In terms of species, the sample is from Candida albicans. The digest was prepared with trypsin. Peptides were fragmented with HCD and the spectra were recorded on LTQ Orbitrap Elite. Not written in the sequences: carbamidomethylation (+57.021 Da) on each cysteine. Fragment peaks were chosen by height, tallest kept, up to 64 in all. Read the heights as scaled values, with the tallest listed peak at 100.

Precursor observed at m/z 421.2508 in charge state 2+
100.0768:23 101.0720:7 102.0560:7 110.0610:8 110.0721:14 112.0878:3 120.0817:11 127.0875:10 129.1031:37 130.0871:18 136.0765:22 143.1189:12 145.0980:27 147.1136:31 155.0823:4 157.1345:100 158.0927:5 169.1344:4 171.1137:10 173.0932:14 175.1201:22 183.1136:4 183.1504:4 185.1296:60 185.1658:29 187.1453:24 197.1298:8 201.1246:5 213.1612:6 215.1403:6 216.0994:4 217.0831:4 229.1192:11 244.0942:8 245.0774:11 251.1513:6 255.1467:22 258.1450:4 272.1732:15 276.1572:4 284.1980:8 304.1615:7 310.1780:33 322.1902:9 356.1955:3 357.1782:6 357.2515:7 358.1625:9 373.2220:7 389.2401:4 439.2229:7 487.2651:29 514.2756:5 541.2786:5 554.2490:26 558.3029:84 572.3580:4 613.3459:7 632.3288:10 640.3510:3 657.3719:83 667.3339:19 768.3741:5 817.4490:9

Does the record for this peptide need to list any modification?
None.

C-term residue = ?
R, arginine.

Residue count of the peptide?
The peptide has 8 residues.

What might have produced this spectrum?
ALVANTPR [confident, 99%]

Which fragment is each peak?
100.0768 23 ?
101.0720 7 ?
102.0560 7 ?
110.0610 8 ?
110.0721 14 ?
112.0878 3 immonium R-NH3
120.0817 11 ?
127.0875 10 ?
129.1031 37 ?
130.0871 18 ?
136.0765 22 ?
143.1189 12 int(VA-CO)
145.0980 27 ?
147.1136 31 ?
155.0823 4 ?
157.1345 100 a2
158.0927 5 y1-NH3
169.1344 4 ?
171.1137 10 int(VA)
173.0932 14 ?
175.1201 22 y1
183.1136 4 ?
183.1504 4 ?
185.1296 60 b2
185.1658 29 int(LV-CO)
187.1453 24 ?
197.1298 8 ?
201.1246 5 ?
213.1612 6 int(LV)
215.1403 6 ?
216.0994 4 int(NT)
217.0831 4 ?
229.1192 11 ?
244.0942 8 ?
245.0774 11 ?
251.1513 6 ?
255.1467 22 y2-NH3
258.1450 4 ?
272.1732 15 y2
276.1572 4 ?
284.1980 8 b3
304.1615 7 ?
310.1780 33 ?
322.1902 9 ?
356.1955 3 y3-NH3
357.1782 6 ?
357.2515 7 ?
358.1625 9 ?
373.2220 7 y3
389.2401 4 ?
439.2229 7 ?
487.2651 29 y4
514.2756 5 ?
541.2786 5 y5-NH3
554.2490 26 ?
558.3029 84 y5
572.3580 4 ?
613.3459 7 ?
632.3288 10 ?
640.3510 3 y6-NH3
657.3719 83 y6
667.3339 19 ?
768.3741 5 ?
817.4490 9 ?

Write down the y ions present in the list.
y1, y2, y3, y4, y5 and y6.